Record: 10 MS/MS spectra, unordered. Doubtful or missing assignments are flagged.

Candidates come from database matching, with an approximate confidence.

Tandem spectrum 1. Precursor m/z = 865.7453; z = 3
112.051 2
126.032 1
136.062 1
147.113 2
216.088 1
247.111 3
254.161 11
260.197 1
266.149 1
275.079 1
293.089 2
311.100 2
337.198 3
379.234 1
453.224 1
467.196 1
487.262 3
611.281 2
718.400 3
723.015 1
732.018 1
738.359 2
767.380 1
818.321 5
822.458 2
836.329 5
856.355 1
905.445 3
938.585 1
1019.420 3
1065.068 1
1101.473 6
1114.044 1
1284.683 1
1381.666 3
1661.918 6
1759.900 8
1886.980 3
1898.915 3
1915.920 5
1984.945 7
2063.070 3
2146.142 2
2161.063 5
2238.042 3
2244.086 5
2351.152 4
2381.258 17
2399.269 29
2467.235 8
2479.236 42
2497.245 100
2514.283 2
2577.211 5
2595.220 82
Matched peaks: 147.113 -> y1 +K | 260.197 -> y2 +I | 611.281 -> y5 +PSS(ph) | 767.380 -> y6 +R | 1381.666 -> y12 | 1759.900 -> y16 | 2161.063 -> y20 | 254.161 -> b2 +RP | 836.329 -> b7 | 467.196 -> b8(2+) +P | 1101.473 -> b10 +PA | 1984.945 -> b18 | 938.585 -> y9-98 | 1661.918 -> y16-98 | 2063.070 -> y20-98 | 2244.086 -> y21-98 | 337.198 -> b3-98 | 738.359 -> b7-98 | 818.321 -> b7-18 | 1886.980 -> b18-98 | 2238.042 -> b21-98 | 2351.152 -> b22-98 | 2595.220 -> prec | 266.149 -> int PPA | 379.234 -> int PPAI
What it could be: {"RPT(ph)GESQPPAISEEGLVRPSS(ph)IK": 0.50, "RPT(ph)GESQPPAISEEGLVRPS(ph)SIK": 0.35, "RPTGES(ph)QPPAISEEGLVRPSS(ph)IK": 0.05}
The peaks do not settle the modification site.

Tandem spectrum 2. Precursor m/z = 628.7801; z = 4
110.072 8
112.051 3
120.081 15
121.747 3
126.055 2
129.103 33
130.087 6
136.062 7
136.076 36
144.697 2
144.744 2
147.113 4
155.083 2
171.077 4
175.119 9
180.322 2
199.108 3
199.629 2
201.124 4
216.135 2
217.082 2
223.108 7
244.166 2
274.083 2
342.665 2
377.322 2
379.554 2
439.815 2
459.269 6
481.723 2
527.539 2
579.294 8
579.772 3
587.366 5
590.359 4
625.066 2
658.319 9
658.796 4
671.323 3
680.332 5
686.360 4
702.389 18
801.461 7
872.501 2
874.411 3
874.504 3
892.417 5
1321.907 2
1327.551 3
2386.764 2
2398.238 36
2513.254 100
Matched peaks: 175.119 -> y1 +R | 459.269 -> y4 +GQV | 587.366 -> y5 +K | 702.389 -> y6 +D | 801.461 -> y7 +V | 872.501 -> y8 +A | 217.082 -> b2 +TD | 658.319 -> b6 | 892.417 -> b8 +FS | 680.332 -> y13-98(2+) | 874.411 -> b8-18 | 120.081 -> immonium F | 136.076 -> immonium Y
What it could be: {"TDGRVEFSYSS(ph)TDDAVDKGQVR": 0.35, "TDGRVEFSYS(ph)STDDAVDKGQVR": 0.30, "TDGRVEFSYSST(ph)DDAVDKGQVR": 0.20}
The peaks do not settle the modification site.

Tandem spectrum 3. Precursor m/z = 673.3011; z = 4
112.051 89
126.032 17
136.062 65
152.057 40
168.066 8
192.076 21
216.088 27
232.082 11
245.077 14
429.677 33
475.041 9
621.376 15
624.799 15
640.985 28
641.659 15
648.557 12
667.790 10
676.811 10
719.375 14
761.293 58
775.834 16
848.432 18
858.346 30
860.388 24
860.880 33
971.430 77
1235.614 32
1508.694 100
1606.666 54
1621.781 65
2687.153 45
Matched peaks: 1606.666 -> y15 | 860.388 -> y16(2+) +L | 245.077 -> b2 +DE | 761.293 -> b7 | 858.346 -> b8 +P | 429.677 -> b8(2+) | 971.430 -> b9 +I | 1508.694 -> y15-98 | 1621.781 -> y16-98
What it could be: {"DEGKESDPILGTDGS(ph)GDDEKAPLHK": 0.60, "DEGKESDPILGT(ph)DGSGDDEKAPLHK": 0.30}
The peaks do not settle the modification site.

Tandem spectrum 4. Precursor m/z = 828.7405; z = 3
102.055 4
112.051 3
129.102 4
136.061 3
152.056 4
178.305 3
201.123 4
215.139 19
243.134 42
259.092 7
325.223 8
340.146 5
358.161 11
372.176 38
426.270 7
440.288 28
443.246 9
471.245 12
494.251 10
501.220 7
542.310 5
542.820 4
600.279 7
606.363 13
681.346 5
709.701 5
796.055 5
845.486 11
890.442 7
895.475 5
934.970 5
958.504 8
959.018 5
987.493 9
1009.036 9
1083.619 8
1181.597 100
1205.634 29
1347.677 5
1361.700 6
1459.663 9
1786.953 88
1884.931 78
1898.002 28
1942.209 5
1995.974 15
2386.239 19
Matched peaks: 440.288 -> y4 | 890.442 -> y8 | 987.493 -> y9 +P | 494.251 -> y9(2+) | 1181.597 -> y11 +PP | 1459.663 -> y13 +PT(ph) | 1884.931 -> y17 | 243.134 -> b2 +LE | 372.176 -> b3 +E | 471.245 -> b4 +V | 129.102 -> y1-18 | 325.223 -> y3-18 | 1083.619 -> y11-98 | 542.310 -> y11-98(2+) | 1361.700 -> y13-98 | 681.346 -> y13-98(2+) | 1786.953 -> y17-98 | 1995.974 -> y18-18 | 958.504 -> y18-98(2+) | 1205.634 -> b11-98 | 215.139 -> a2 | 259.092 -> int EE | 358.161 -> int EEV | 426.270 -> int PVKT | 102.055 -> immonium E
What it could be: {"LEEVEPVKTPT(ph)PPPPSVS(ph)PPVK": 0.80, "LEEVEPVKTPT(ph)PPPPS(ph)VSPPVK": 0.05}
The peaks do not settle the modification site.

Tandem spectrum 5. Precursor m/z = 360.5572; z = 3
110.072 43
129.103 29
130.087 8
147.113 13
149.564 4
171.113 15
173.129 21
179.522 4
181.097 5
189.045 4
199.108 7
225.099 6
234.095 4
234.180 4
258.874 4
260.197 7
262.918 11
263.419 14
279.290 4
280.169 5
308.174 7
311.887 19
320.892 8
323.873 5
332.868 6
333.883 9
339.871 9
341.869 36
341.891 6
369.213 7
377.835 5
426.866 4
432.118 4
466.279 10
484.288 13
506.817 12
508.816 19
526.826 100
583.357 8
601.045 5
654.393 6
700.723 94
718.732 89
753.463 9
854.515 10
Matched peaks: 147.113 -> y1 +K | 260.197 -> y2 +I | 484.288 -> y4 +HS | 583.357 -> y5 +V | 654.393 -> y6 +A | 753.463 -> y7 +V | 854.515 -> y8 +T | 129.103 -> y1-18 | 130.087 -> y1-17 | 466.279 -> y4-18 | 110.072 -> immonium H
What it could be: {"KPTVAVHSIK": 0.99}
PTMs: none; Chemical formula: C49H86N14O13; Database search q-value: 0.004; Stretches of unproven order: K1-P2, H7-S8

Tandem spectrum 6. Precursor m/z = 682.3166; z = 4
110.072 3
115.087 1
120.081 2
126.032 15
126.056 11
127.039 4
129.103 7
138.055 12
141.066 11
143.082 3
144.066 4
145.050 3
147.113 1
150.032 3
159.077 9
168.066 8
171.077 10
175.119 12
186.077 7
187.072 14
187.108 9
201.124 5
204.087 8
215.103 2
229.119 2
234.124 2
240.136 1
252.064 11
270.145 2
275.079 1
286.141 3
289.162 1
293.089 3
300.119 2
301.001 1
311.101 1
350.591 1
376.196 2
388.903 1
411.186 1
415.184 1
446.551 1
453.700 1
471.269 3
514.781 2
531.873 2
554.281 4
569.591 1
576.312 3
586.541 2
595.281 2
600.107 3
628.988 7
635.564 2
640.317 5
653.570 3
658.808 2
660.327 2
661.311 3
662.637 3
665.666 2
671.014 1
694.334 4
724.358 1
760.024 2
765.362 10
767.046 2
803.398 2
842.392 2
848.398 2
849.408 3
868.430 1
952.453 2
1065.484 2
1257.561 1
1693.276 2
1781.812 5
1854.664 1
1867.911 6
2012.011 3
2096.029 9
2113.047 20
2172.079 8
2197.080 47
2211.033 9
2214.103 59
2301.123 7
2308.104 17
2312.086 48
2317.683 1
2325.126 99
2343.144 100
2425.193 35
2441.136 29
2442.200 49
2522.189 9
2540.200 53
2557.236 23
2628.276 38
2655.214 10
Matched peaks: 175.119 -> y1 +R | 289.162 -> y2 +N | 376.196 -> y3 +S | 576.312 -> y5 +SL | 849.408 -> y8 +GES | 1065.484 -> y10 +SE | 661.311 -> y17(3+) | 2211.033 -> y19 +TQ | 2312.086 -> y20 +T | 2441.136 -> y21 +E | 2540.200 -> y22 +V | 2655.214 -> y23 +D | 187.072 -> b2 +AD | 286.141 -> b3 +V | 415.184 -> b4 +E | 842.392 -> b8 | 471.269 -> y4-18 | 694.334 -> y13-98(2+) | 2012.011 -> y18-98 | 2113.047 -> y19-98 | 2214.103 -> y20-98 | 2343.144 -> y21-98 | 2442.200 -> y22-98 | 2522.189 -> y22-18 | 2557.236 -> y23-98 | 159.077 -> a2 | 187.108 -> int DV-28 | 201.124 -> int SL | 215.103 -> int DV | 229.119 -> int VE
What it could be: {"ADVETTQPSRRPS(ph)RSEGESSLSNR": 0.75, "ADVETTQPS(ph)RRPSRSEGESSLSNR": 0.10, "ADVETTQPSRRPSRS(ph)EGESSLSNR": 0.05}
The peaks do not settle the modification site.

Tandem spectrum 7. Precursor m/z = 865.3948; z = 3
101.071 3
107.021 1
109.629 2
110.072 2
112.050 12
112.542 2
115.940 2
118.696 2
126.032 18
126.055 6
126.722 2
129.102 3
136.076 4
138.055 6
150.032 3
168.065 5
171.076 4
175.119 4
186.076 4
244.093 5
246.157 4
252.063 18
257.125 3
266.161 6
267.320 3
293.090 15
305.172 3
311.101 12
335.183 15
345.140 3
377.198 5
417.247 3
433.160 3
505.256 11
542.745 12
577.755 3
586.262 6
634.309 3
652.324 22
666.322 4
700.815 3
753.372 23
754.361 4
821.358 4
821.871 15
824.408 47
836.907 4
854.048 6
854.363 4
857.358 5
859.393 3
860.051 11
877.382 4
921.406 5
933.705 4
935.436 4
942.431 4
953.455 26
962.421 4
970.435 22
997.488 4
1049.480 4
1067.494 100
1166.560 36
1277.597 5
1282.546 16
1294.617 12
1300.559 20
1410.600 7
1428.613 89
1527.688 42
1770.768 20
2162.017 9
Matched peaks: 175.119 -> y1 +R | 246.157 -> y2 +A | 377.198 -> y3 +M | 505.256 -> y4 +Q | 652.324 -> y5 +F | 753.372 -> y6 +T | 824.408 -> y7 +A | 953.455 -> y8 +E | 1067.494 -> y9 +N | 1166.560 -> y10 +V | 1294.617 -> y11 +Q | 2162.017 -> y19 | 266.161 -> b2 +KH | 433.160 -> b3 +S(ph) | 857.358 -> b7 | 970.435 -> b8 +I | 542.745 -> b9(2+) +N | 586.262 -> b10(2+) +S | 1300.559 -> b11 +E | 1428.613 -> b12 +Q | 1527.688 -> b13 +V | 821.358 -> b14(2+) +N | 1770.768 -> b15 +E | 921.406 -> b16(2+) +A | 935.436 -> y8-18 | 1049.480 -> y9-18 | 1277.597 -> y11-17 | 335.183 -> b3-98 | 577.755 -> b10-17(2+) | 1282.546 -> b11-18 | 1410.600 -> b12-18 | 836.907 -> b15-98(2+) | 877.382 -> b15-17(2+) | 859.393 -> prec-18(3+) | 244.093 -> int NE | 345.140 -> int SEQ | 101.071 -> immonium Q | 110.072 -> immonium H
What it could be: {"KHS(ph)PPTEINSEQVNEATFQMAR": 0.99}
PTMs: phosphorylation on S3; Chemical formula: C106H169N32O40PS; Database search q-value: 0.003; Stretches of unproven order: K1-H2, P4-E7

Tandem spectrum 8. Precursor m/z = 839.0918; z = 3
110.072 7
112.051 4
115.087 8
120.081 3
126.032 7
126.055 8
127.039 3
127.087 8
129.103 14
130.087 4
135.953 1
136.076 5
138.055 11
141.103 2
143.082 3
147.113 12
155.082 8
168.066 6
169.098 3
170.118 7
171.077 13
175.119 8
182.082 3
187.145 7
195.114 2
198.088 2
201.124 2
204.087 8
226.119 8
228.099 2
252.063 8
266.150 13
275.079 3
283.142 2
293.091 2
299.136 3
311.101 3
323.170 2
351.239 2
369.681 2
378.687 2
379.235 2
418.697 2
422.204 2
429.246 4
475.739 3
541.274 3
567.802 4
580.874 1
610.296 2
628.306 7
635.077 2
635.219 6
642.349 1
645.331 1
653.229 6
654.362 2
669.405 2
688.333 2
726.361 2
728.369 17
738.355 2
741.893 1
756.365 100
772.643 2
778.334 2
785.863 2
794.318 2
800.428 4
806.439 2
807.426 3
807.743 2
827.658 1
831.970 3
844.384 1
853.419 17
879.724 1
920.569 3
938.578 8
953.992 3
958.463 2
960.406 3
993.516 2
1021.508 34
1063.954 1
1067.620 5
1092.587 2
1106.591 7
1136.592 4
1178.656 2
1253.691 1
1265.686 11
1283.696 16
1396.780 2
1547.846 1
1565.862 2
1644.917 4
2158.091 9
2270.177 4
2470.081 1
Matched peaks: 147.113 -> y1 +K | 541.274 -> b5 | 628.306 -> b6 +S | 756.365 -> b7 +Q | 378.687 -> b7(2+) | 853.419 -> b8 +P | 475.739 -> b9(2+) +P | 1021.508 -> b10 +A | 567.802 -> b11(2+) +I | 129.103 -> y1-18 | 130.087 -> y1-17 | 669.405 -> y6-98 | 938.578 -> y9-98 | 1067.620 -> y10-98 | 1283.696 -> y12-98 | 642.349 -> y12-98(2+) | 1396.780 -> y13-98 | 610.296 -> b6-18 | 738.355 -> b7-18 | 369.681 -> b7-18(2+) | 418.697 -> b8-17(2+) | 2158.091 -> b21-98 | 728.369 -> a7 | 993.516 -> a10 | 806.439 -> prec-98(3+) | 141.103 -> int PA-28 | 169.098 -> int PA | 195.114 -> int PP | 201.124 -> int IS | 226.119 -> int QP | 266.150 -> int PPA | 323.170 -> int QPP | 379.235 -> int PPAI
What it could be: {"RPTGESQPPAISEEGLVRPS(ph)SIK": 0.60, "RPTGESQPPAISEEGLVRPSS(ph)IK": 0.40}
The peaks do not settle the modification site.

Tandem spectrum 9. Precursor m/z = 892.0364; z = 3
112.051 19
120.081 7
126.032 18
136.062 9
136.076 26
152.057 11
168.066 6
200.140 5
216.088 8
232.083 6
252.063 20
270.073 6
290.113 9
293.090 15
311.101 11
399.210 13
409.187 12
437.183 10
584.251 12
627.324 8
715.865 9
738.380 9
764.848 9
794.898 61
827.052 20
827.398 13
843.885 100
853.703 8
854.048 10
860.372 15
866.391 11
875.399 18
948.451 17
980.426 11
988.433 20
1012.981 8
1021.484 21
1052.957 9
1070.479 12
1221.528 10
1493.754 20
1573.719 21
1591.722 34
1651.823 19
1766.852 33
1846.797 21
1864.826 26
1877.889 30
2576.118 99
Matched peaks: 399.210 -> y3 +HSR | 627.324 -> y5 +LD | 1591.722 -> y14 | 875.399 -> y16(2+) +GT | 1864.826 -> y17 +D | 1070.479 -> y19(2+) +FQ | 1493.754 -> y14-98 | 1573.719 -> y14-18 | 1651.823 -> y16-98 | 866.391 -> y16-18(2+) | 1766.852 -> y17-98 | 1846.797 -> y17-18 | 988.433 -> y18-17(2+) | 1021.484 -> y19-98(2+) | 290.113 -> b3-98 | 437.183 -> b4-98 | 584.251 -> b5-98 | 120.081 -> immonium F | 136.076 -> immonium Y
What it could be: {"YS(ph)GFFQDGTPLTGSRAS(ph)DLDHSR": 0.35, "YS(ph)GFFQDGTPLTGS(ph)RASDLDHSR": 0.30, "YS(ph)GFFQDGTPLT(ph)GSRASDLDHSR": 0.15, "YS(ph)GFFQDGT(ph)PLTGSRASDLDHSR": 0.10}
The peaks do not settle the modification site.

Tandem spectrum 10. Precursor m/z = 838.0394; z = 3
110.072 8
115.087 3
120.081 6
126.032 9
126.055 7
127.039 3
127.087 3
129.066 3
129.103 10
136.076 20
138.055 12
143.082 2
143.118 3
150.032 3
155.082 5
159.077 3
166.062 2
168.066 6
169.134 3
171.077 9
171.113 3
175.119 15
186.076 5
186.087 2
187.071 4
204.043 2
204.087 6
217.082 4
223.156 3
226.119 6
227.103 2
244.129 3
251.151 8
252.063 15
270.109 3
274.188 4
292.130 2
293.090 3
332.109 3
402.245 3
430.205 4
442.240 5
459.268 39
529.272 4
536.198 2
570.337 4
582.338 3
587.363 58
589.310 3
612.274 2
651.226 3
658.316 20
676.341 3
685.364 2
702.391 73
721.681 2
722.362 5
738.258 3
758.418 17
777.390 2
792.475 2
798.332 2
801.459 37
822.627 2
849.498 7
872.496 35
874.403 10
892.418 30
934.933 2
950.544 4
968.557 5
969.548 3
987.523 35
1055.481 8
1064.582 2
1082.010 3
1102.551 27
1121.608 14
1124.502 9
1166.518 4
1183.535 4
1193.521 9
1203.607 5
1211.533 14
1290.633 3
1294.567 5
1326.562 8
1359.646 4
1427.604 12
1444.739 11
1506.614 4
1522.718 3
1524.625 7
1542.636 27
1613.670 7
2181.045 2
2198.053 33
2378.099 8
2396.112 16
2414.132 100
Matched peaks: 175.119 -> y1 +R | 274.188 -> y2 +V | 402.245 -> y3 +Q | 459.268 -> y4 +G | 587.363 -> y5 +K | 702.391 -> y6 +D | 801.459 -> y7 +V | 872.496 -> y8 +A | 987.523 -> y9 +D | 1102.551 -> y10 +D | 1203.607 -> y11 +T | 1290.633 -> y12 +S | 217.082 -> b2 +TD | 430.205 -> b4 +GR | 529.272 -> b5 +V | 658.316 -> b6 +E | 892.418 -> b8 +FS | 1055.481 -> b9 +Y | 442.240 -> y4-17 | 570.337 -> y5-17 | 685.364 -> y6-17 | 1359.646 -> y13-98 | 1522.718 -> y14-98 | 2198.053 -> y20-98 | 874.403 -> b8-18 | 1124.502 -> b10-98 | 1211.533 -> b11-98 | 1427.604 -> b13-98 | 1542.636 -> b14-98 | 1613.670 -> b15-98 | 143.118 -> int AV-28 | 159.077 -> int DA-28 | 171.113 -> int AV | 186.087 -> int GQ | 187.071 -> int DA | 244.129 -> int DK | 332.109 -> int TDD | 120.081 -> immonium F | 136.076 -> immonium Y
What it could be: {"TDGRVEFSYS(ph)STDDAVDKGQVR": 0.95, "TDGRVEFSYSS(ph)TDDAVDKGQVR": 0.05}
The peaks do not settle the modification site.
PTMs: phosphorylation on S10; Chemical formula: C101H159N30O43P; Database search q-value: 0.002; Stretches of unproven order: T1-D2, G3-R4, F7-S8

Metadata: Organism(s): Exaiptasia diaphana. Cleavage enzyme: trypsin. Multiply charged fragments may be listed at their singly charged m/z, since the data were charge-deconvoluted.